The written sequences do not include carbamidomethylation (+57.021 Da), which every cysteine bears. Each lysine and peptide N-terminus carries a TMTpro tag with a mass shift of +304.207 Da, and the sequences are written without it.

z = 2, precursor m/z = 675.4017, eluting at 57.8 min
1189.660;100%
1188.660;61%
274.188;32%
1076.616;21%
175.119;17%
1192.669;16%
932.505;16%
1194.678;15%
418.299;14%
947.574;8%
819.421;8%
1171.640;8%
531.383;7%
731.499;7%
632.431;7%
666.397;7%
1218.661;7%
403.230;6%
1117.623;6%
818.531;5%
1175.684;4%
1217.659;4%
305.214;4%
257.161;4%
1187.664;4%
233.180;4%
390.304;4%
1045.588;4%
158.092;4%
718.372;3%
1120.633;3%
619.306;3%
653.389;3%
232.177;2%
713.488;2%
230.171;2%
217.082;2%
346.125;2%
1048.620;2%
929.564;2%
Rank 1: LLTVSEEVR
Chance of being right: 99%
Modified residues: only the fixed ones
Chemical formula: C53[13C]7H105N13[15N]2O19
Monoisotopic mass: 1348.7887 Da
Error: +0.1 ppm
Explained intensity: 45%
From protein: Neurofibromin (Nf1, Q04690)
Species: Mus musculus
Observed mass: 1348.789 Da
Termini: one end was not made by the enzyme
Peaks accounted for:
1189.660;100% ?
1188.660;61% ?
274.188;32% y2+
1076.616;21% b7+
175.119;17% y1+
1192.669;16% ?
932.505;16% y8+
1194.678;15% ?
418.299;14% b1+
947.574;8% b6+
819.421;8% y7+
1171.640;8% ?
531.383;7% b2+
731.499;7% b4+
632.431;7% b3+
666.397;7% precursor-H2O++
1218.661;7% ?
403.230;6% y3+
1117.623;6% ?
818.531;5% b5+
1175.684;4% b8+
1217.659;4% ?
305.214;4% tag ion
257.161;4% y2-NH3+
1187.664;4% ?
233.180;4% ?
390.304;4% a1+
1045.588;4% ?
158.092;4% y1-NH3+
718.372;3% y6+
1120.633;3% ?
619.306;3% y5+
653.389;3% ?
232.177;2% ?
713.488;2% b4-H2O+
230.171;2% ?
217.082;2% internal SE
346.125;2% internal SEE
1048.620;2% a7+
929.564;2% b6-H2O+

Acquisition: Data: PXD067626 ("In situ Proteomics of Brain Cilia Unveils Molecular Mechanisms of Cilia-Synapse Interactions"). Sample species: Mus musculus. Experimental condition: extract: streptavidin-enriched biotinylated proteins; fraction: fraction 5. The digestion used trypsin. The peptide ions were fragmented by HCD.